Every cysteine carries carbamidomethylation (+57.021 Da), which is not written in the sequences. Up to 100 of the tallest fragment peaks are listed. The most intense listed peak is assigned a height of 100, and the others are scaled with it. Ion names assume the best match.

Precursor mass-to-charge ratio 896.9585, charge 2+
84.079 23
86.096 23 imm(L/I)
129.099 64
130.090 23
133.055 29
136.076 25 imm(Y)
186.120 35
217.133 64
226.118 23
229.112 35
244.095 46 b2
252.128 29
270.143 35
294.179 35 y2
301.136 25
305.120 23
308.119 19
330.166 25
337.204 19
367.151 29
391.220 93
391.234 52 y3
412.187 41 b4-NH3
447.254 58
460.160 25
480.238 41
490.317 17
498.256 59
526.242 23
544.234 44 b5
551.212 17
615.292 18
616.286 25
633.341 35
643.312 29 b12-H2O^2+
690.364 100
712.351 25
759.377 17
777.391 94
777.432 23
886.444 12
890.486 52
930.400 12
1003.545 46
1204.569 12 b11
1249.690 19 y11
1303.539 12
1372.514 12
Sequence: DQGKDPATLDYVVPFK (strong, 90%)
Modifications: none
Molecular formula: C82H125N19O26
Calculated mass: 1791.9043 Da
Share of listed intensity explained: 20%
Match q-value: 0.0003
Source protein: Glucose-6-phosphate isomerase (pgi, P0A6T2)
Protein's organism: Escherichia coli
Order taken from the database: D1-Q2, G3-D5, P6-Y11, F15-K16

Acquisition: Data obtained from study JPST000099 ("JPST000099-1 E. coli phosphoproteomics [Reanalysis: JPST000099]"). The specimen is from Escherichia coli. Recorded for this sample: extract: phosphopeptide enrichment. Digestion enzyme: trypsin. The peptides were measured on TripleTOF 5600.